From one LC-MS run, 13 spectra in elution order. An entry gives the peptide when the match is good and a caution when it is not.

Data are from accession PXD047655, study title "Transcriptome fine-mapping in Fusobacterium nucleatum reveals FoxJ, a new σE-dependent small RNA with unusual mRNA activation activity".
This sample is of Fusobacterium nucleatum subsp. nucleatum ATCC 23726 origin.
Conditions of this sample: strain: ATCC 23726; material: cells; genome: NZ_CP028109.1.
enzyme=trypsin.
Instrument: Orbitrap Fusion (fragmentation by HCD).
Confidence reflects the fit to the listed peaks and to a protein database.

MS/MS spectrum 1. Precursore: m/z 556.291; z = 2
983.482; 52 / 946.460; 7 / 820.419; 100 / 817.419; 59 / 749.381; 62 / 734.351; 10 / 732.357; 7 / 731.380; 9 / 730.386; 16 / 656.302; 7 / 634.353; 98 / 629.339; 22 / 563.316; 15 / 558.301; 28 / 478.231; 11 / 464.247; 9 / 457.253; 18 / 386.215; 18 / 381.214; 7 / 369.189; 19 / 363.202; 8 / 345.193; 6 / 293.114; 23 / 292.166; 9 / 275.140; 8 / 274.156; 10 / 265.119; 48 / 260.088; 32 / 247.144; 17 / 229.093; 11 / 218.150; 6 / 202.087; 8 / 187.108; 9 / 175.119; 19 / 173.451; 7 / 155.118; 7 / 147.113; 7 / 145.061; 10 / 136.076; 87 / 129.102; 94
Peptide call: KYVTMNIDK
Conf.: 50%
Could also be: something unlisted (prob. 50%)
Annotated peaks: 147.113 [y1], 820.419 [y7], 983.482 [y8], 292.166 [b2], 369.189 [b6 2+], 129.102 [y1-H2O], 274.156 [b2-H2O], 275.140 [b2-NH3], 136.076 [imm Y]

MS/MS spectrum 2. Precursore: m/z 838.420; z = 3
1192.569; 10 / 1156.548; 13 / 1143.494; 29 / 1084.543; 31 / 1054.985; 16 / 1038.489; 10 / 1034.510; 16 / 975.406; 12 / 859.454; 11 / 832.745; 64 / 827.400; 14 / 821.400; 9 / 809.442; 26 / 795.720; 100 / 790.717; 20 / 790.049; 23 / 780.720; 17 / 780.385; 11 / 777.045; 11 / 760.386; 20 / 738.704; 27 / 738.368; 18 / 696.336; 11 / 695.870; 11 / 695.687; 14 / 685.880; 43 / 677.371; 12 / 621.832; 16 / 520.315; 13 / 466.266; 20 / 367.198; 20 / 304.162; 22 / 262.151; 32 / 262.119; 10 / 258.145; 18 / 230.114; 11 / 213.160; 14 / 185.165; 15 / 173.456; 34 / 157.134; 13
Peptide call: not identified

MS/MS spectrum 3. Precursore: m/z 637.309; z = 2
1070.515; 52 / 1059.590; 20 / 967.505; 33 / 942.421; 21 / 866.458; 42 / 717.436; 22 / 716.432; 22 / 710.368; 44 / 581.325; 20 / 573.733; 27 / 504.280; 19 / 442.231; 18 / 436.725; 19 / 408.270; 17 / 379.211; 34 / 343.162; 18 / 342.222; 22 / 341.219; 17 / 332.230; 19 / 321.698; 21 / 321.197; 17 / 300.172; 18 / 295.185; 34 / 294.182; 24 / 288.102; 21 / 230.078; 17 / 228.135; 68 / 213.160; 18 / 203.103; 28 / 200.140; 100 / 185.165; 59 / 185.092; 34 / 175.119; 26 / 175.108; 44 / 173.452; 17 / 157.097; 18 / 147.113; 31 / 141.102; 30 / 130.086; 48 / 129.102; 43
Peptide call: no reliable match

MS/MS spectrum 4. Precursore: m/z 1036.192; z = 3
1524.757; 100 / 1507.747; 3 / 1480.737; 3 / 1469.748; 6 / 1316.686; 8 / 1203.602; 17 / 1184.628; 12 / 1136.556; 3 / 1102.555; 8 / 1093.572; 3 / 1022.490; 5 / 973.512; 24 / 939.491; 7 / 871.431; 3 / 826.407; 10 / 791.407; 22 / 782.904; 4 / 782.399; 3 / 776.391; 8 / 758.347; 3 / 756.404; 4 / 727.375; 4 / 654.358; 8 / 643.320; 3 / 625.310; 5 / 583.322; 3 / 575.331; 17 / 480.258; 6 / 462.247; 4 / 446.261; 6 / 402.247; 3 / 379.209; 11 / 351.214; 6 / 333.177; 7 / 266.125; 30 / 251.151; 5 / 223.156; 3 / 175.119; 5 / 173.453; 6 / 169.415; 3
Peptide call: no peptide assigned

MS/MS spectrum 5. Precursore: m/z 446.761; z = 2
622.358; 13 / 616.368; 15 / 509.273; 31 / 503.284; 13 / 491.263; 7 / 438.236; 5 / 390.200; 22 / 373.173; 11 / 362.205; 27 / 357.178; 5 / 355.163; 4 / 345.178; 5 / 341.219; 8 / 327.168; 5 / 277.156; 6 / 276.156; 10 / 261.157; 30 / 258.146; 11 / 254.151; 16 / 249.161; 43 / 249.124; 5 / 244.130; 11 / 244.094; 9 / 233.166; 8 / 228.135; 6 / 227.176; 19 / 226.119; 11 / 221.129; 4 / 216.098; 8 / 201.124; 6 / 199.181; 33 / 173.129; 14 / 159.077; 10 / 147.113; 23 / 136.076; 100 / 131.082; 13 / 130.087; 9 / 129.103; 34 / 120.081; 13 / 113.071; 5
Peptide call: YILLNEK
Conf.: 90%
Could also be: nothing close
Formula: C42H69N9O12
Intensity explained: 61%
Backbone bonds with an ion: 5 of 6
Order not shown by the fragments: Y1-I2
Annotated peaks: 147.113 [y1], 276.156 [y2], 390.200 [y3], 503.284 [y4], 616.368 [y5], 277.156 [b2], 129.103 [y1-H2O], 130.087 [y1-NH3], 258.146 [y2-H2O], 373.173 [y3-NH3], 249.161 [a2], 199.181 [int(IL-CO)], 216.098 [int(NE-CO)], 227.176 [int(IL)], 228.135 [int(LN)], 244.094 [int(NE)], 341.219 [int(LLN)], 357.178 [int(LNE)], 136.076 [imm Y]

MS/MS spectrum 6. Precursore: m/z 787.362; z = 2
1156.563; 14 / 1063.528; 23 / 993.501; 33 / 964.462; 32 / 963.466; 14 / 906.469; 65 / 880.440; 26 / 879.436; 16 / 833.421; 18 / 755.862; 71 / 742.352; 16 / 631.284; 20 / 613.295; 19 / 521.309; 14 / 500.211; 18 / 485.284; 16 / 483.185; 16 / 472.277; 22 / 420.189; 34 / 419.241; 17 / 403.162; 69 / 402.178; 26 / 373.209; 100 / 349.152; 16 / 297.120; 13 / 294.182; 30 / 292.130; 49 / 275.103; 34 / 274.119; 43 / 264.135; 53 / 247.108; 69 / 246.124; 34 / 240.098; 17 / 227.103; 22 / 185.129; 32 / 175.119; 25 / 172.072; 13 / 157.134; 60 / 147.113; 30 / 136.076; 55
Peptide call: unassigned

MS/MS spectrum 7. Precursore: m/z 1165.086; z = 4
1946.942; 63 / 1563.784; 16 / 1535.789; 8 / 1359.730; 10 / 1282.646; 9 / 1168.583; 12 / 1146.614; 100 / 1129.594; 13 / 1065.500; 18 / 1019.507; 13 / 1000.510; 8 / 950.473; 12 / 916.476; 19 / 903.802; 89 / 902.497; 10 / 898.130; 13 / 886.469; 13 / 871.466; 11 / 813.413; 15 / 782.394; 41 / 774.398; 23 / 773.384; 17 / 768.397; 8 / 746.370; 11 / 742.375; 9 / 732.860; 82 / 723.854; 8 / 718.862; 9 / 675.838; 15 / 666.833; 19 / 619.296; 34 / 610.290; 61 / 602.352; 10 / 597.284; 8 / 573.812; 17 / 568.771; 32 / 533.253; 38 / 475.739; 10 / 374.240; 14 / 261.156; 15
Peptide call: no peptide assigned

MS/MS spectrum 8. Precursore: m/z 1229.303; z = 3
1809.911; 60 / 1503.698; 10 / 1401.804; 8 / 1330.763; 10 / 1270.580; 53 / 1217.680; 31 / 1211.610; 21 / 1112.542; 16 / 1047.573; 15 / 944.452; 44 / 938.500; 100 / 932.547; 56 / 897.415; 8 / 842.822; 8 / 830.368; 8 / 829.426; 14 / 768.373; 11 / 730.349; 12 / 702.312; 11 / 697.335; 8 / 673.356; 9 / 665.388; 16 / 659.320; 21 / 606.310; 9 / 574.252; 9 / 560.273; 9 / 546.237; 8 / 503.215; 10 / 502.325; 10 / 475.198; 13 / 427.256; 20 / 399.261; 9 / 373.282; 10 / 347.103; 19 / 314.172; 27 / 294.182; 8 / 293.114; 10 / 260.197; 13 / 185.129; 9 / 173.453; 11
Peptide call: unassigned

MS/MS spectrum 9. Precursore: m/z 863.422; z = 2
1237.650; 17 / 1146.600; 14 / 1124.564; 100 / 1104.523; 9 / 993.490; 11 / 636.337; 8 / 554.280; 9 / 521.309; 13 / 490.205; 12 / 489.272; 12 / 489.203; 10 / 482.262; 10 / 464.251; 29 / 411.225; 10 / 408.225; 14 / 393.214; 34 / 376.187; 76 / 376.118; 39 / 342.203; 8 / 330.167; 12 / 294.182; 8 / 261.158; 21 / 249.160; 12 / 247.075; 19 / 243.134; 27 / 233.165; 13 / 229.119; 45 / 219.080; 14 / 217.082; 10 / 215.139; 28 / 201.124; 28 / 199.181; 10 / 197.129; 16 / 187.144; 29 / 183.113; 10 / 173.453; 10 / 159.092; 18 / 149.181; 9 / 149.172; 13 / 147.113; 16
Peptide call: no reliable match
A peptide near this m/z would explain some peaks: DLFIIPSLC[Carbamidomethyl]IHQNR, 2+, precursor 863.46. Ions: 229.119 [b2], 376.187 [b3], 489.272 [b4], 554.280 [y4], 1124.564 [y9], 1237.650 [y10]

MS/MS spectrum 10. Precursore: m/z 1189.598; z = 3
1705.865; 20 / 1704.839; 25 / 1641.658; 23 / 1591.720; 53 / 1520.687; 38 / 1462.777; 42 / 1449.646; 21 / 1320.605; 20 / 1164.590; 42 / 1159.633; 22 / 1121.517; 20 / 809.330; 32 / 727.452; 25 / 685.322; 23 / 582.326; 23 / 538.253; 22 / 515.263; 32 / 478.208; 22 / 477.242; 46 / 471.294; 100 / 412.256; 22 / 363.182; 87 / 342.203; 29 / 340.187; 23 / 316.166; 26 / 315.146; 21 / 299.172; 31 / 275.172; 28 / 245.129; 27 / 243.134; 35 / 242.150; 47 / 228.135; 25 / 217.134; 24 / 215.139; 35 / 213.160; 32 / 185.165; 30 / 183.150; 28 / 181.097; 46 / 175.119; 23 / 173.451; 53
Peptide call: no reliable match
A peptide near this m/z would explain some peaks: IGAVALDVYEEEENYFFEDK, 2+, precursor 1190.55. Ions: 242.150 [b3], 412.256 [b5], 538.253 [y4], 685.322 [y5], 1641.658 [y12]

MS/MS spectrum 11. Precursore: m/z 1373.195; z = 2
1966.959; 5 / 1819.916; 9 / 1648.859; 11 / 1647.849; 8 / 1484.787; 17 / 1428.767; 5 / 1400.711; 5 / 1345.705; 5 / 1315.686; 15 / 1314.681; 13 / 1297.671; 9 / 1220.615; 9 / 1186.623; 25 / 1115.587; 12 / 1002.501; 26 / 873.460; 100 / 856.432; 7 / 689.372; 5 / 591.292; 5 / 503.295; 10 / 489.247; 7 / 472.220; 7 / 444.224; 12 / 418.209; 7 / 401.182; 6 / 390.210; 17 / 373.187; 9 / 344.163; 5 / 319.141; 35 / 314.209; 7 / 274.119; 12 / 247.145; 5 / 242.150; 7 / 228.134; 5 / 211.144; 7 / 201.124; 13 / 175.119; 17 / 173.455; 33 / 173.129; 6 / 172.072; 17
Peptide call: no reliable match

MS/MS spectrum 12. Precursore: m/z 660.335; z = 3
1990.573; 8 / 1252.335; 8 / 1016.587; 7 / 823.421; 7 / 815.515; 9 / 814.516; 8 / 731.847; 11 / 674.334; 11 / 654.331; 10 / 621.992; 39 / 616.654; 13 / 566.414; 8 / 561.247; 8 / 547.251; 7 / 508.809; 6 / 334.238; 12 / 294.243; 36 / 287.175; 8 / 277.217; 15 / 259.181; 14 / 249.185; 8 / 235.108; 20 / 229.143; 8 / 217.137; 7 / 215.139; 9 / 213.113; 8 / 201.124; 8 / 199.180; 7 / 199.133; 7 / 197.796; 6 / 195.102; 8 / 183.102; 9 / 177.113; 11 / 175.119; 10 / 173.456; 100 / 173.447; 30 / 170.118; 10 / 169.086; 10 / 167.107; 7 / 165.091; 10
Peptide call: not identified

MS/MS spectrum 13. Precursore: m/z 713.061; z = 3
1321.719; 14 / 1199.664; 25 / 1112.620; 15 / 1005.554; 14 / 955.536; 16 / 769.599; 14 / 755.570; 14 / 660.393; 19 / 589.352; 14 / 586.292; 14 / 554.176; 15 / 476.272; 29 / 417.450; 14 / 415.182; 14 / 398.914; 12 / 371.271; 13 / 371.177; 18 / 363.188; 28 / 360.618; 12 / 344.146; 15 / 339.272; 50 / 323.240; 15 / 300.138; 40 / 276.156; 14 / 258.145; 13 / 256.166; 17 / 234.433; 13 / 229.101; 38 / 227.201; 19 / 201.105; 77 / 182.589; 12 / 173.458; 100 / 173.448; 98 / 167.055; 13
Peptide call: no reliable match